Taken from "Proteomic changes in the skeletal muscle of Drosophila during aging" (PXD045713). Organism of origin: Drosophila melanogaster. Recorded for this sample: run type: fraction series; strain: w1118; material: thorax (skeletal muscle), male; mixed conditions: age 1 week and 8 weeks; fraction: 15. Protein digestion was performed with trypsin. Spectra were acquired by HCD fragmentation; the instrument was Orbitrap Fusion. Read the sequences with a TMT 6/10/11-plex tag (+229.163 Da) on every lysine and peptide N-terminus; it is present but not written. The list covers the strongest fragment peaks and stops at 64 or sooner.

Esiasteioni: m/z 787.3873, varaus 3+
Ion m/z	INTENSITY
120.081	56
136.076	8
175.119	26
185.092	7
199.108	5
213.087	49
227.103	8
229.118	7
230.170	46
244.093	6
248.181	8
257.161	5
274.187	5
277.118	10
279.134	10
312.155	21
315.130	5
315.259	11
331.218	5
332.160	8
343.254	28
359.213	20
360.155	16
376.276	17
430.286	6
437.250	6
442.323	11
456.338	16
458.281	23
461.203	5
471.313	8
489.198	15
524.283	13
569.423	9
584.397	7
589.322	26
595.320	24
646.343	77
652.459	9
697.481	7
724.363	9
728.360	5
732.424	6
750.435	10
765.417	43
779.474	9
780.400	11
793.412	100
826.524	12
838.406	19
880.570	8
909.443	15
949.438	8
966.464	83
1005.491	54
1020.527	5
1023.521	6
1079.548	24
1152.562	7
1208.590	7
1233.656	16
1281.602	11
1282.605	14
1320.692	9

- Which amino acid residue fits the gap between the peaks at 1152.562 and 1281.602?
  The spacing comes out at 129.040. That corresponds to glutamate (E), residue mass 129.043.

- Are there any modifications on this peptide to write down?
  No reportable modification.

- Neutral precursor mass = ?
  Using (m/z − 1.00728) × 3, the mass is 2359.140 Da.

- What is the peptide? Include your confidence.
  #1 EVMGFPDFEIGANEASYVR	high, 99%

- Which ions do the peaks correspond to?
  175.119 = y1, 274.187 = y2, 437.250 = y3, 524.283 = y4, 595.320 = y5, 724.363 = y6, 838.406 = y7, 909.443 = y8, 966.464 = y9, 1079.548 = y10, 1208.590 = y11, 359.213 = b1, 458.281 = b2, 589.322 = b3, 646.343 = b4, 793.412 = b5, 1005.491 = b7, 1152.562 = b8, 1281.602 = b9, 257.161 = y2-NH3, 949.438 = y9-NH3, 331.218 = a1, 430.286 = a2, 765.417 = a5, 185.092 = internal PD-CO, 213.087 = internal PD, 244.093 = internal NE, 277.118 = internal FE, 315.130 = internal ANE, 360.155 = internal FPD, 489.198 = internal PDFE, 120.081 = imm F, 136.076 = imm Y, 230.170 = whole tag, 1282.605 = b9 iso1

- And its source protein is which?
  Flavin-containing monooxygenase (Fmo1, Q962N6), residues 69 to 87.

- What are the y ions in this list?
  y1, y2, y3, y4, y5, y6, y7, y8, y9, y10 and y11.

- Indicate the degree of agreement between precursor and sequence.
  With a calculated m/z of 787.3859, the error comes to +1.8 ppm.